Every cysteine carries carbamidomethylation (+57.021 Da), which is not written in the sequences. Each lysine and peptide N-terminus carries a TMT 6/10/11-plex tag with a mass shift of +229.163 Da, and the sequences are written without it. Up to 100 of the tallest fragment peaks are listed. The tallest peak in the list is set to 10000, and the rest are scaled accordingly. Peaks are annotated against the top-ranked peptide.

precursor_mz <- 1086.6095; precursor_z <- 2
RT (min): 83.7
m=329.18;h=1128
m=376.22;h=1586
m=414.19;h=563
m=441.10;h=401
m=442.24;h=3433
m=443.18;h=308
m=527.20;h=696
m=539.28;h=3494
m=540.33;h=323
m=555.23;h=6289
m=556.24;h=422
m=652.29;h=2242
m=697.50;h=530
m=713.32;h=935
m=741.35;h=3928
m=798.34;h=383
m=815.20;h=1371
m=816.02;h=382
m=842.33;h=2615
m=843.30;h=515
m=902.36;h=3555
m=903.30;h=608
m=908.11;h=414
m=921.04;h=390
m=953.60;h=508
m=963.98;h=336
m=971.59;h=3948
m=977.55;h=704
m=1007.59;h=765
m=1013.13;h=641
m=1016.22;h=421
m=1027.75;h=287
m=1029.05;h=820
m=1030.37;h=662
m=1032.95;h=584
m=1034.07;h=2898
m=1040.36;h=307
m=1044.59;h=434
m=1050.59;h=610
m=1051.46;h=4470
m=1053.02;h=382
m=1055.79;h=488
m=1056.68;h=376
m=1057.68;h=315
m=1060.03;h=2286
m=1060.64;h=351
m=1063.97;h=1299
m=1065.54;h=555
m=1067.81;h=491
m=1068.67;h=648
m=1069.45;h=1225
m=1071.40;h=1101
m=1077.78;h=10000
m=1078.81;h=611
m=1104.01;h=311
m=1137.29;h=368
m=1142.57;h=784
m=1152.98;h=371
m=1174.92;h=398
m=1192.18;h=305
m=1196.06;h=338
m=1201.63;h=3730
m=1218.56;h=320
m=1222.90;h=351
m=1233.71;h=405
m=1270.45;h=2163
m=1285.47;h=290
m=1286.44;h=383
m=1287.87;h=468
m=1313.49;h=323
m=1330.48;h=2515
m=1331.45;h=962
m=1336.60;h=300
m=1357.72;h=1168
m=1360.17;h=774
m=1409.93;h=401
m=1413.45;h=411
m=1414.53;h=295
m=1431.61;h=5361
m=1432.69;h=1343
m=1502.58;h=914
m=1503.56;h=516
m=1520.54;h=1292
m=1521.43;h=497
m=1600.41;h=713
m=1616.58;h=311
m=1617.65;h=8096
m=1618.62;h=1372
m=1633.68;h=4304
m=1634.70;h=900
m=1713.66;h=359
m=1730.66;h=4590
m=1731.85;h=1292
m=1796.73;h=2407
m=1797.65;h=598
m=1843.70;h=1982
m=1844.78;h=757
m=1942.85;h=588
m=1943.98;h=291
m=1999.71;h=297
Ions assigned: 376.22 (y1); 539.28 (y2); 652.29 (y3); 815.20 (y4); 902.36 (y5); 1030.37 (y6); 1201.63 (y8); 1330.48 (y9); 1431.61 (y10); 1617.65 (y11); 1730.66 (y12); 1843.70 (y13); 329.18 (b1); 442.24 (b2); 555.23 (b3); 741.35 (b4); 842.33 (b5); 971.59 (b6); 1142.57 (b8); 1270.45 (b9); 1357.72 (b10); 1520.54 (b11); 1633.68 (b12); 1796.73 (b13); 798.34 (y4-NH3); 1069.45 (y7-H2O); 1313.49 (y9-NH3); 1413.45 (y10-H2O); 1713.66 (y12-NH3); 953.60 (b6-H2O); 1502.58 (b11-H2O); 1616.58 (b12-NH3); 414.19 (a2); 527.20 (a3); 713.32 (a4); 1077.78 (parent-H2O^2); 443.18 (b2 M+1); 540.33 (y2 M+1); 556.24 (b3 M+1); 816.02 (y4 M+1); 843.30 (b5 M+1); 903.30 (y5 M+1); 1331.45 (y9 M+1); 1432.69 (y10 M+1); 1521.43 (b11 M+1); 1618.62 (y11 M+1); 1634.70 (b12 M+1); 1731.85 (y12 M+1); 1797.65 (b13 M+1); 1844.78 (y13 M+1)
Leading candidate: VIIWTENGQSYIYK
Assignment confidence: 0.99
Other candidates: none in contention
Elemental formula: C97[13C]8H160N20[15N]2O27
Theoretical neutral mass: 2171.2032 Da
Explained intensity: 75%
Cleavages seen: 12 of 13
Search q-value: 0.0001
Organism: Mus musculus
Order taken from the database: N7-G8

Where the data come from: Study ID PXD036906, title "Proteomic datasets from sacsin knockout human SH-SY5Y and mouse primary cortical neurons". Source organism: Mus musculus. Digestion enzyme: trypsin. Fragmented by CID. Expect fragment mass errors of up to 0.5 m/z.